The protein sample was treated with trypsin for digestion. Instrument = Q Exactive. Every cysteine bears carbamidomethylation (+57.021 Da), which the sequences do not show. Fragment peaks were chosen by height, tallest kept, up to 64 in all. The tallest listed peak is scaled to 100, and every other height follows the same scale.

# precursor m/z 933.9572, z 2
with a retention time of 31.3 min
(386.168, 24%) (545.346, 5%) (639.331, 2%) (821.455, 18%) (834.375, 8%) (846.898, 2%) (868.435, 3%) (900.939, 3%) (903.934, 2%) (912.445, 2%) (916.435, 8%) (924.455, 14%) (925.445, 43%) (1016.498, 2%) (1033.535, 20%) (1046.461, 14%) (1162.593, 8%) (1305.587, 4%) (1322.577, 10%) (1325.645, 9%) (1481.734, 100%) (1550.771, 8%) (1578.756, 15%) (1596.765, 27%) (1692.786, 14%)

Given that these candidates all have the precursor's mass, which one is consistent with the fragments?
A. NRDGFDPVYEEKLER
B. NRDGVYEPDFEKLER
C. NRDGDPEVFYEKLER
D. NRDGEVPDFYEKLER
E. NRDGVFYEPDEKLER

B, that is, NRDGVYEPDFEKLER. A count of matched b and y ions gives 8 for A, 12 for B, 6 for C, 6 for D and 7 for E.

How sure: firm
Ion assignments:
| m/z | ion |
|---|---|
| 545.346 | y_4 |
| 821.455 | y_6 |
| 834.375 | b_7 |
| 846.898 | b_14²⁺ |
| 868.435 | y_14-NH3²⁺ |
| 925.445 | parent-NH3²⁺ |
| 1016.498 | y_8-NH3 |
| 1033.535 | y_8 |
| 1046.461 | b_9 |
| 1162.593 | y_9 |
| 1322.577 | b_11 |
| 1325.645 | y_10 |
| 1481.734 | y_12 |
| 1578.756 | y_13-H2O |
| 1596.765 | y_13 |
| 1692.786 | b_14 |